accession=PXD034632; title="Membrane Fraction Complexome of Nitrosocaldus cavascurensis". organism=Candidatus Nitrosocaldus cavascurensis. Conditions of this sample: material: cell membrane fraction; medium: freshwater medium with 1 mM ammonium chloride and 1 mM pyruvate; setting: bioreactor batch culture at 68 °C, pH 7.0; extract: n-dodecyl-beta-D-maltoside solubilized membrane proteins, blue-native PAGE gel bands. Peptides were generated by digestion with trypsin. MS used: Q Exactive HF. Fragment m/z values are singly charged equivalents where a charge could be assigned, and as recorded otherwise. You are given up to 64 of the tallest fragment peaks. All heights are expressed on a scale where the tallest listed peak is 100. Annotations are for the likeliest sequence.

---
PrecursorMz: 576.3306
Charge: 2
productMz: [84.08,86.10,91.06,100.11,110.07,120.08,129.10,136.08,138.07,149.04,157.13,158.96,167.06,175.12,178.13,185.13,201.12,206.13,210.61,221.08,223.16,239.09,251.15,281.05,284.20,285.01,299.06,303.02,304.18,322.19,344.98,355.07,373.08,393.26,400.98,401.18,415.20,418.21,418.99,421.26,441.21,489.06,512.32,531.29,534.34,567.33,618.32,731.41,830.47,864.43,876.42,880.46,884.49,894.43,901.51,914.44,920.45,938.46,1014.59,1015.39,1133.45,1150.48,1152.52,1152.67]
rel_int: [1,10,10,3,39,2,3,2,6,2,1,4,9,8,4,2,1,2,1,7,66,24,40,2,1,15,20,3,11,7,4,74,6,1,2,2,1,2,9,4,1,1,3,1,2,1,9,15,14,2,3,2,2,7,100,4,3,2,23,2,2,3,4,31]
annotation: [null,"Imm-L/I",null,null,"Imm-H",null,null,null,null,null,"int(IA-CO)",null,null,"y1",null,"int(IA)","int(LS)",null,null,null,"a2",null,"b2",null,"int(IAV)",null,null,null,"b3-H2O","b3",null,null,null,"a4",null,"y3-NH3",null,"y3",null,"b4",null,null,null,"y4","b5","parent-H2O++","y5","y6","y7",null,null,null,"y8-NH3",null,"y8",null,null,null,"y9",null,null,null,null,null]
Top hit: HIAVLSLNER [0.99]
Modified residues: none | Precursor mass error: +0.7 ppm | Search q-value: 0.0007 | From protein: YNCE-like beta-propeller domain-containing protein (NCAV_0415, A0A2K5APS5) | Protein positions: 480-489 | Taxon: Candidatus Nitrosocaldus | Precursor neutral mass: 1150.647 Da | Order not shown by the fragments: N8-E9